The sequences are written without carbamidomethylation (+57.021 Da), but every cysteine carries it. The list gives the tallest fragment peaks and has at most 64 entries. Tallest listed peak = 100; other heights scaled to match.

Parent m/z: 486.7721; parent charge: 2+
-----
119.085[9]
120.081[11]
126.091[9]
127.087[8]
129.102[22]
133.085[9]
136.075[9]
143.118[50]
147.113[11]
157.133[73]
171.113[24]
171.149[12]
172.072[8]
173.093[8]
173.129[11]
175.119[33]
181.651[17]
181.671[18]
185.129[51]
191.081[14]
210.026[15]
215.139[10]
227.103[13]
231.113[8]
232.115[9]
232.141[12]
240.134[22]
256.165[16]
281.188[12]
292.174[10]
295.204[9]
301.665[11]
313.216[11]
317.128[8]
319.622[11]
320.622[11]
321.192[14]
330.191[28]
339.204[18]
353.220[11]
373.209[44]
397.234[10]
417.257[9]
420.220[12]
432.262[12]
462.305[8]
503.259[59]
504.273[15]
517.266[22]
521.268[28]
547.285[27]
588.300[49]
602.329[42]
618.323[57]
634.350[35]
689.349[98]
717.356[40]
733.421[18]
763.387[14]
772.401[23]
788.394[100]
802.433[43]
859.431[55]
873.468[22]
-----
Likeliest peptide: VAITAGSPEK
Reliability: confident
Mods: none; Elemental formula: C42H73N11O15; Error: +0.9 ppm; Explained intensity: 25%; Cleavages seen: 7 of 9; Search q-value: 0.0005; Source protein: Probable oxidoreductase (Rv3777, P72043); Location: 167-176; Species: Mycobacterium tuberculosis; Measured neutral mass: 971.530 Da
Fragment matches:
-----
119.085[9] [?]
120.081[11] [?]
126.091[9] [?]
127.087[8] [?]
129.102[22] [y1-18]
133.085[9] [?]
136.075[9] [?]
143.118[50] [a2]
147.113[11] [y1]
157.133[73] [?]
171.113[24] [b2]
171.149[12] [?]
172.072[8] [?]
173.093[8] [?]
173.129[11] [?]
175.119[33] [?]
181.651[17] [?]
181.671[18] [?]
185.129[51] [?]
191.081[14] [?]
210.026[15] [?]
215.139[10] [?]
227.103[13] [?]
231.113[8] [?]
232.115[9] [?]
232.141[12] [?]
240.134[22] [?]
256.165[16] [?]
281.188[12] [?]
292.174[10] [?]
295.204[9] [?]
301.665[11] [?]
313.216[11] [?]
317.128[8] [?]
319.622[11] [?]
320.622[11] [?]
321.192[14] [?]
330.191[28] [?]
339.204[18] [?]
353.220[11] [?]
373.209[44] [y3]
397.234[10] [?]
417.257[9] [?]
420.220[12] [?]
432.262[12] [?]
462.305[8] [?]
503.259[59] [?]
504.273[15] [?]
517.266[22] [y5]
521.268[28] [?]
547.285[27] [?]
588.300[49] [y6]
602.329[42] [?]
618.323[57] [?]
634.350[35] [?]
689.349[98] [y7]
717.356[40] [?]
733.421[18] [?]
763.387[14] [?]
772.401[23] [?]
788.394[100] [?]
802.433[43] [y8]
859.431[55] [?]
873.468[22] [y9]
-----

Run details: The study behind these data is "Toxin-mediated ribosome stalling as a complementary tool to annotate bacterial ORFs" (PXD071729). The sample was prepared from Mycobacterium tuberculosis H37Rv. Protease: trypsin. Run on Orbitrap Eclipse.